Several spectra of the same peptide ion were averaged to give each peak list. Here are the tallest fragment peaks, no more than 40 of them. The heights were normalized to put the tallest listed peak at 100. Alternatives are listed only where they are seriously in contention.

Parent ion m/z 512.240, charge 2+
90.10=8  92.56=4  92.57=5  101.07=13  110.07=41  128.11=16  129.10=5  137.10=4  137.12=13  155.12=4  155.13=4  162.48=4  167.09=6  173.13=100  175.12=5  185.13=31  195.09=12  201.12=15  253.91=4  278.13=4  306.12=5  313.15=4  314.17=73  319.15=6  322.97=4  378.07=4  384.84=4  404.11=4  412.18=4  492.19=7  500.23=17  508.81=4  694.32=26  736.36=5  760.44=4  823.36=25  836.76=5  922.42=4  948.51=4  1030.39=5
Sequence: TVEGHADER[Label:13C(6)15N(4)], 99%
Mods: a heavy SILAC label on R9 | Bonds covered: 7 of 8 | Protein match: Peptidoglycan-associated lipoprotein (pal, P0A912)
Marked peaks:
110.07,immonium H
167.09,GH-CO internal
173.13,a2
185.13,y1
195.09,GH internal
201.12,b2
314.17,y2
319.15,y5²⁺
412.18,y7²⁺
500.23,y4
694.32,y6
823.36,y7
922.42,y8

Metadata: Biological source: Escherichia coli. The experiment used HCD for fragmentation.